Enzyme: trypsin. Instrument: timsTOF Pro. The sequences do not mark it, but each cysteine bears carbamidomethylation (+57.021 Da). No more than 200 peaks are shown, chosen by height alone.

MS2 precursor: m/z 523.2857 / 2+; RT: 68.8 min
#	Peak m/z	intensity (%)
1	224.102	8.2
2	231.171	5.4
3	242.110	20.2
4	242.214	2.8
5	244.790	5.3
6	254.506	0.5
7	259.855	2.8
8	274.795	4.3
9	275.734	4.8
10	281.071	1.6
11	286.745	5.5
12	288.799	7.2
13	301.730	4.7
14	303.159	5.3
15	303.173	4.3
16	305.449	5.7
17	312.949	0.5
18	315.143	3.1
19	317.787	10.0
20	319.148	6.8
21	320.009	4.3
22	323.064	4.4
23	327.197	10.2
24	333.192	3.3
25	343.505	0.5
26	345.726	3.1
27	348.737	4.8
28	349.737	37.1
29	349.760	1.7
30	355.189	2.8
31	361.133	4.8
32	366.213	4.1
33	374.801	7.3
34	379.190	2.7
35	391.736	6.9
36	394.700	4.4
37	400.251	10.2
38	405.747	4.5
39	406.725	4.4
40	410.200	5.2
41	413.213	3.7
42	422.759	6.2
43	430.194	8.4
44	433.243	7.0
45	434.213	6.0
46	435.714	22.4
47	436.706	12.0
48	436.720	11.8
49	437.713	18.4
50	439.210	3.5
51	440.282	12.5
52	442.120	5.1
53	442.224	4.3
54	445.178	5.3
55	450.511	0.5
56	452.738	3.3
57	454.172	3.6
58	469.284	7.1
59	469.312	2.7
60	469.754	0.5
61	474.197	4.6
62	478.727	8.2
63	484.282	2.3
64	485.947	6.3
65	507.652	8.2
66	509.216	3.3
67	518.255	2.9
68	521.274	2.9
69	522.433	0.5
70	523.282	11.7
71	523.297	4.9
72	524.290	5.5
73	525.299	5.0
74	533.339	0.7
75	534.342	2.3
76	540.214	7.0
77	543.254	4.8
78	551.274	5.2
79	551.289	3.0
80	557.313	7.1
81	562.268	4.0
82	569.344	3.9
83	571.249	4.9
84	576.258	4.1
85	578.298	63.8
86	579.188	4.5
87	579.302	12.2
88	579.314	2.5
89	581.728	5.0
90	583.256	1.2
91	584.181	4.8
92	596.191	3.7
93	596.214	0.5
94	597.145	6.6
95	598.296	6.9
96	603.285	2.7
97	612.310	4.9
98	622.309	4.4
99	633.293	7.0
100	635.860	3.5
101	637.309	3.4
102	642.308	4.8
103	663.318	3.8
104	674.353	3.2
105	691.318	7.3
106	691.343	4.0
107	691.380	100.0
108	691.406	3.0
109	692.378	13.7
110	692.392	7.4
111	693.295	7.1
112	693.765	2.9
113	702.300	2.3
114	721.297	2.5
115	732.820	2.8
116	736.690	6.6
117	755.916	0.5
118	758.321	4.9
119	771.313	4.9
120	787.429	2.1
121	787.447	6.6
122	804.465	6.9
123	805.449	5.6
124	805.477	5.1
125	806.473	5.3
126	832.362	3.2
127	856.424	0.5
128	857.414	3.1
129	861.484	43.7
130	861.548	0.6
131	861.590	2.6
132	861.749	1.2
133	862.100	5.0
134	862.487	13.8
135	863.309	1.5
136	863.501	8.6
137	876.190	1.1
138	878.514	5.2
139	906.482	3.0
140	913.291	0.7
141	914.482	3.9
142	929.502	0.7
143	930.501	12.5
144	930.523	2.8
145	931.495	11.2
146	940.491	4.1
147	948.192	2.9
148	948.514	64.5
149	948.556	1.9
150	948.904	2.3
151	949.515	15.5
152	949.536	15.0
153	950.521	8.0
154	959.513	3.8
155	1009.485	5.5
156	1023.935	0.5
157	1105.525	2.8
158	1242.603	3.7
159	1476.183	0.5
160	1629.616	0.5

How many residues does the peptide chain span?
It contains 10 residues.

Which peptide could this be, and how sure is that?
PSGILGAFQR
ID confidence: 0.99
Alternatives: none in contention

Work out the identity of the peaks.
224.102 b3-H2O, 242.110 b3, 303.173 y2, 327.197 a4, 355.189 b4, 521.274 y4, 523.282 precursor(2+), 578.298 y5, 579.302 y5+i, 674.353 y6-NH3, 691.380 y6, 692.378 y6+i, 787.429 y7-NH3, 804.465 y7, 861.484 y8, 930.501 y9-H2O, 948.514 y9, 949.515 y9+i, 950.521 y9+2i